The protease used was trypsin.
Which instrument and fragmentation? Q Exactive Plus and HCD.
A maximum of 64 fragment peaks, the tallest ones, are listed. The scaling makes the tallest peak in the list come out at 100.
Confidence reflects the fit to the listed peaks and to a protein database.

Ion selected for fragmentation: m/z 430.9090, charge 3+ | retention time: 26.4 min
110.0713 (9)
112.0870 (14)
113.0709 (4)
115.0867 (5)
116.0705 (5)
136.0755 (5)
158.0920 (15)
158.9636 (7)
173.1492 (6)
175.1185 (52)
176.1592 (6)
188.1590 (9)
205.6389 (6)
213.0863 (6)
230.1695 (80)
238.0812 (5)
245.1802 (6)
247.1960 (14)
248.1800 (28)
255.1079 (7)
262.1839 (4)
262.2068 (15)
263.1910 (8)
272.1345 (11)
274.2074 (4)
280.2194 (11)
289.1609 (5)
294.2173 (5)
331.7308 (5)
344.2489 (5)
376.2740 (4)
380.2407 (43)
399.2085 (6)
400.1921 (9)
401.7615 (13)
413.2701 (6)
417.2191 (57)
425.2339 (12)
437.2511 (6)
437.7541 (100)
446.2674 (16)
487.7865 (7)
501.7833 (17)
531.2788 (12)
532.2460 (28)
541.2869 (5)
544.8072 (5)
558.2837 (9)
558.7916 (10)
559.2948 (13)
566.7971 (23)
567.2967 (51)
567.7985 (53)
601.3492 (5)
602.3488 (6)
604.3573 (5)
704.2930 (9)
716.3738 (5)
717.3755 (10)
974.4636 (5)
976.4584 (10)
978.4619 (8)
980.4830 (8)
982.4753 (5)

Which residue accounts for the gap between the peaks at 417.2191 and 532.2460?
The gap is 115.0269, which matches aspartate (D), residue mass 115.0269.

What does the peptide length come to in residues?
Length: 7 residues.

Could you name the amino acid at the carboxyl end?
Arginine (R)

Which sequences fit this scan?
(+229.16)-K(+229.16)GDDQNR (0.99)

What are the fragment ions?
mz,ion
437.7541,b4++
230.1695,intact tag
417.2191,y3
175.1185,y1
380.2407,b3++
532.2460,y4
501.7833,b5++
158.0920,y1-NH3
112.0870,immonium R-NH3
425.2339,precursor-NH3+++
272.1345,y2-NH3
400.1921,y3-NH3
704.2930,y6
399.2085,y3-H2O
294.2173,b1++
289.1609,y2

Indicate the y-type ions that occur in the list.
y1, y2, y3, y4 and y6.

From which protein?
T-complex protein 1 subunit gamma (Cct3, P80318), residues 529 to 535.

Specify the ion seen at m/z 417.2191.
That's y3 at m/z 417.2191, in other words the last 3 residues (QNR), charge 1+.